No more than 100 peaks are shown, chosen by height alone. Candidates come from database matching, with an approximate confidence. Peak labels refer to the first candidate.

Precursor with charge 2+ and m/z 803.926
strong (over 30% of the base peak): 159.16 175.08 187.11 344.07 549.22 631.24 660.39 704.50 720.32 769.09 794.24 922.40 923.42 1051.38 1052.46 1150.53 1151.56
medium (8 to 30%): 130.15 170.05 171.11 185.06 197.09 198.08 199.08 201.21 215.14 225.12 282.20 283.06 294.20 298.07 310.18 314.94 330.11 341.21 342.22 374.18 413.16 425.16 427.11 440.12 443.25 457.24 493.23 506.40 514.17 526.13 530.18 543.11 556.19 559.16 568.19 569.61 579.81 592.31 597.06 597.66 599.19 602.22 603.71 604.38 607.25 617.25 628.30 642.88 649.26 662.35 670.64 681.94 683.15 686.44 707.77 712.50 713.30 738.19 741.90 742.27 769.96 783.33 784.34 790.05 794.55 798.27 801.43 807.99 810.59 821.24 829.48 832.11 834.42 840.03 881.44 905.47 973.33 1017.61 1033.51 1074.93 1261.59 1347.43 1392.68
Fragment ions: 175.08 y1 +R | 530.18 y4 +QNL | 631.24 y5 +T | 794.24 y6 +Y | 922.40 y7 +Q | 1051.38 y8 +E | 1150.53 y9 +V | 1392.68 y11 +LE | 215.14 b2 +LT | 457.24 b4 +LE | 556.19 b5 +V | 1261.59 y10-H2O | 197.09 b2-H2O | 310.18 b3-H2O | 187.11 a2 | 1052.46 y8 isotope | 1151.56 y9 isotope
Best candidate: LTLEVEQYTQNLR
Confidence: 0.99
Chemical formula: C70H115N19O24; Calculated monoisotopic mass: 1605.8362 Da; Intensity explained: 24%; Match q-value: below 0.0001; Protein's organism: Trichodesmium erythraeum; Precursor neutral mass: 1605.837 Da; Order not shown by the fragments: L1-T2, L3-E4, Q10-L12

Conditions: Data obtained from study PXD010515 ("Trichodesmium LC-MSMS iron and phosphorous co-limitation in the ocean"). This sample is of Trichodesmium erythraeum IMS101 origin. Sample conditions: strain: IMS101. Proteolytic enzyme: trypsin. The mass spectrometer used for acquisition was Orbitrap Fusion. Low-resolution MS/MS; allow 0.5 m/z on fragment masses.